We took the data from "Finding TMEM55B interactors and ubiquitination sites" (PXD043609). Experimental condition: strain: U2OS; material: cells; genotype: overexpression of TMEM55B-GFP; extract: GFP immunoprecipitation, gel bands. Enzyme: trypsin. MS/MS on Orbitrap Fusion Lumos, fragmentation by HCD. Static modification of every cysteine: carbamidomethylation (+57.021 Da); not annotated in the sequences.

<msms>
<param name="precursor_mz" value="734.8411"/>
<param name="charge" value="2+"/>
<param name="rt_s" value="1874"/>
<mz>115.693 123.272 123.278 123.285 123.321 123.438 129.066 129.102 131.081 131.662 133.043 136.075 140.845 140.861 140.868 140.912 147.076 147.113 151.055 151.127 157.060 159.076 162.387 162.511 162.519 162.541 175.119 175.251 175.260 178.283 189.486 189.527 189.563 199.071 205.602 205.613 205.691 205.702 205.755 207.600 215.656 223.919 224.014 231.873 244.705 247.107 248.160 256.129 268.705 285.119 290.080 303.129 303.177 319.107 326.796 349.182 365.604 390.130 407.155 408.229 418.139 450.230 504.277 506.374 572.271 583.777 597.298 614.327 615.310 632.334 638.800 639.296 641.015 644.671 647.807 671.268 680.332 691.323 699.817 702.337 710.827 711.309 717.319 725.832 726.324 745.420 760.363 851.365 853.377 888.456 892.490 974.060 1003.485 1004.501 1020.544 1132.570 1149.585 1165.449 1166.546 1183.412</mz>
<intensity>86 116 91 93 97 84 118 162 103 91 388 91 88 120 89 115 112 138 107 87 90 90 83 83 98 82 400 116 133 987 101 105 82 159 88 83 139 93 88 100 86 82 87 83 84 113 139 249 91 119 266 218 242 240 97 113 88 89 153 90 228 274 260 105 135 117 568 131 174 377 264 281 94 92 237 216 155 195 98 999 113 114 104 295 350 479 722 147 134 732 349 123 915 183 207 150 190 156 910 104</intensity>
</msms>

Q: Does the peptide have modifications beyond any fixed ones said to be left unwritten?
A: Nope.

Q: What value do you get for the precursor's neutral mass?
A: The m/z less the proton mass (1.00728), all multiplied by 2, is 1467.668 Da.

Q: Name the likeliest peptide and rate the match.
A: SSQYDKYFTSSR, 99%

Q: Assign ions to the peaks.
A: imm Y at 136.075 | a(2) at 147.076 | b(2)-H2O at 157.060 | y(1) at 175.119 | b(3)-H2O at 285.119 | b(3) at 303.129 | y(3) at 349.182 | internal-QYD at 407.155 | y(4) at 450.230 | y(9)^2 at 583.777 | y(5) at 597.298 | y(10)-H2O^2 at 638.800 | y(10)-NH3^2 at 639.296 | y(10)^2 at 647.807 | y(11)^2 at 691.323 | parent-H2O^2 at 725.832 | parent-NH3^2 at 726.324 | y(6) at 760.363 | y(7) at 888.456 | y(8) at 1003.485 | y(9) at 1166.546

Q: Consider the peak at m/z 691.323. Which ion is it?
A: m/z 691.323 = y(11)^2; the last 11 residues (SQYDKYFTSSR), charge 2+.